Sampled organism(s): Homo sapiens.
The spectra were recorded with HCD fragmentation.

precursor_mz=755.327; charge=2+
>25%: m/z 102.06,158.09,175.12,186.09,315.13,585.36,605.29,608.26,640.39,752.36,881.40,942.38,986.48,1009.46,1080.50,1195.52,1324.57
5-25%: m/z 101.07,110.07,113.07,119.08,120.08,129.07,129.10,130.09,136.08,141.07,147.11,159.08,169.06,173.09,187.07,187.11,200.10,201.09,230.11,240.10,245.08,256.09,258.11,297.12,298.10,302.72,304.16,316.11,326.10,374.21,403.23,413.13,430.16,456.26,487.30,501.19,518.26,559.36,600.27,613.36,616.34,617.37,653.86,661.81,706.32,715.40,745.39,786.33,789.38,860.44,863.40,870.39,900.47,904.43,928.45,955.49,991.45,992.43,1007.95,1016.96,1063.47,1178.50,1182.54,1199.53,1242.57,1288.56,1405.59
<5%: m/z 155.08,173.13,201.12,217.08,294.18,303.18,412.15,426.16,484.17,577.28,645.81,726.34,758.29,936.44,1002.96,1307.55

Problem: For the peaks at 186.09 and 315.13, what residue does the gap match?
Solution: The distance between the peaks is 129.04, which fits the residue mass of glutamate (E), 129.04.

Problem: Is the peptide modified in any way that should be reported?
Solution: The answer is no.

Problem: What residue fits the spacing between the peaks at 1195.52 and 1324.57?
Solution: The difference is 129.05, which corresponds to glutamate (E), residue mass 129.04.

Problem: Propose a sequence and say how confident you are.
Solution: NAEDAQEFSDVER (confidence 0.99)

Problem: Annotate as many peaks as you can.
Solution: 101.07 (Imm-Q) | 102.06 (Imm-E) | 120.08 (Imm-F) | 158.09 (a2) | 159.08 (int(DA-28)) | 169.06 (b2-17) | 173.09 (int(AE-28)) | 175.12 (y1) | 186.09 (b2) | 187.07 (int(DA)) | 200.10 (int(AQ)) | 201.09 (int(AE)) | 217.08 (int(ED-28)) | 230.11 (int(QE-28)) | 240.10 (int(QE-18)) | 245.08 (int(ED)) | 258.11 (int(QE)) | 297.12 (b3-18) | 298.10 (b3-17) | 304.16 (y2) | 315.13 (b3) | 316.11 (int(AED)) | 403.23 (y3) | 412.15 (b4-18) | 413.13 (b4-17) | 430.16 (b4) | 484.17 (b5-17) | 501.19 (b5) | 518.26 (y4) | 605.29 (y5) | 752.36 (y6) | 758.29 (b7) | 863.40 (y7-18) | 881.40 (y7) | 991.45 (y8-18) | 992.43 (y8-17) | 1009.46 (y8) | 1063.47 (y9-17) | 1080.50 (y9) | 1178.50 (y10-17) | 1195.52 (y10) | 1307.55 (y11-17) | 1324.57 (y11)

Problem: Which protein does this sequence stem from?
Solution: Protein S100-A14 (S100A14, Q9HCY8), residues 8 to 20.

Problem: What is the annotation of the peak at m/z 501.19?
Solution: The ion b5 gives the peak at m/z 501.19; it corresponds to the first 5 residues (NAEDA), charge 1+.

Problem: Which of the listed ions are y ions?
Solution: y1, y2, y3, y4, y5, y6, y7, y8, y9, y10 and y11.